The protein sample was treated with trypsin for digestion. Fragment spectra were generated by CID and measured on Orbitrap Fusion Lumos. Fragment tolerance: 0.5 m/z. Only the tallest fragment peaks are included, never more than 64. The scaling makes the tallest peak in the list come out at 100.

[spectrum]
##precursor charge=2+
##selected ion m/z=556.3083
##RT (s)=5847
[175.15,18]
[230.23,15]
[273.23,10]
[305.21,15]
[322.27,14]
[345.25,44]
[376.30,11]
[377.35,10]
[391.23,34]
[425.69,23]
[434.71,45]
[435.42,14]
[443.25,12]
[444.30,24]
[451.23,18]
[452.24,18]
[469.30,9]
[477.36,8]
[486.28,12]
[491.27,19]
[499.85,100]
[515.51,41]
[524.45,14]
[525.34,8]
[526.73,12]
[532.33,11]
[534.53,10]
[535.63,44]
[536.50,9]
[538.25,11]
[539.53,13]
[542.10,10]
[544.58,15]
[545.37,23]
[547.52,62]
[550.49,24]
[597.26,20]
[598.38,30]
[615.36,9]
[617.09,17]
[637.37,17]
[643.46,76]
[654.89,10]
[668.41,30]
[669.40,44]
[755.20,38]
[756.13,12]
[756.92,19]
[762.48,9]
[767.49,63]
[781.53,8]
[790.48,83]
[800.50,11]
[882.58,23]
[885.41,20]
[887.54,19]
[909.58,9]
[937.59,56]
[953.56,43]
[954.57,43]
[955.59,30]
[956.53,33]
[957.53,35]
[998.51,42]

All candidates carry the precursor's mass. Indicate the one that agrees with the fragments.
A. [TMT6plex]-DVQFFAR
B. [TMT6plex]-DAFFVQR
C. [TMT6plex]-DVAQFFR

C
Matched b and y ions per candidate: 6 for A, 4 for B and 12 for C.

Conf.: 0.99
Peak annotations:
  175.15 y1
  305.21 y2-NH3
  322.27 y2
  345.25 b1
  444.30 b2
  451.23 y3-H2O
  469.30 y3
  515.51 b3
  547.52 parent-H2O++
  597.26 y4
  643.46 b4
  668.41 y5
  762.48 a5
  767.49 y6
  790.48 b5
  909.58 a6
  937.59 b6